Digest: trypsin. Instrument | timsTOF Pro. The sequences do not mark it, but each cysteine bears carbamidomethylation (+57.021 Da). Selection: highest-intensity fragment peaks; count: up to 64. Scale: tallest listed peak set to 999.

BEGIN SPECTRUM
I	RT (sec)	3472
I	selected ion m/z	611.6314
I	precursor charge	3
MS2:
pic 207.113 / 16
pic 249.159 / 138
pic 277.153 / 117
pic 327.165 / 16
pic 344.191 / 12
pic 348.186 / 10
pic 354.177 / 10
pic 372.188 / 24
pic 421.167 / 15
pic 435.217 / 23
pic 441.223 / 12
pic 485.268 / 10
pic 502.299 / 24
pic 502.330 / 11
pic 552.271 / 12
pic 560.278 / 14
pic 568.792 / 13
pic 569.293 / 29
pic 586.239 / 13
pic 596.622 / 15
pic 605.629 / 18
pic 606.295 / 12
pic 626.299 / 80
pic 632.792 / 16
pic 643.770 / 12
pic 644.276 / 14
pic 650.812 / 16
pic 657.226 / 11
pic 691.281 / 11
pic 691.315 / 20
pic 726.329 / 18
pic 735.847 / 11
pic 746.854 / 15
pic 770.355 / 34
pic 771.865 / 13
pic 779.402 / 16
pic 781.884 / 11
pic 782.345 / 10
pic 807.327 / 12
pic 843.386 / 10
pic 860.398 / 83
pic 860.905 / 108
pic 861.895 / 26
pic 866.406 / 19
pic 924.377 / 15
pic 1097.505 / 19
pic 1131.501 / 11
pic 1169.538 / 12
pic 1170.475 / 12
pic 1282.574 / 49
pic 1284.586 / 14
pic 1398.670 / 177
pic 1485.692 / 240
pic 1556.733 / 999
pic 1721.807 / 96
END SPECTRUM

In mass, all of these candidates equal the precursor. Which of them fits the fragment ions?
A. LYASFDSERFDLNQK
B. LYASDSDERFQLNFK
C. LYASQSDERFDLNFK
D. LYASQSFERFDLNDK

The peptide is LYASFDSERFDLNQK (A).

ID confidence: 99%
What each peak is: 249.159 a2, 277.153 b2, 348.186 b3, 372.188 y3-NH3, 421.167 int(ASFD), 435.217 b4, 485.268 y4-NH3, 502.299 y4, 560.278 y9-NH3++, 568.792 y9++, 605.629 precursor-H2O+++, 626.299 y10++, 691.315 y11-NH3++, 770.355 y13-NH3++, 860.398 y14++, 860.905 y14++ isotope, 1398.670 y11, 1485.692 y12, 1556.733 y13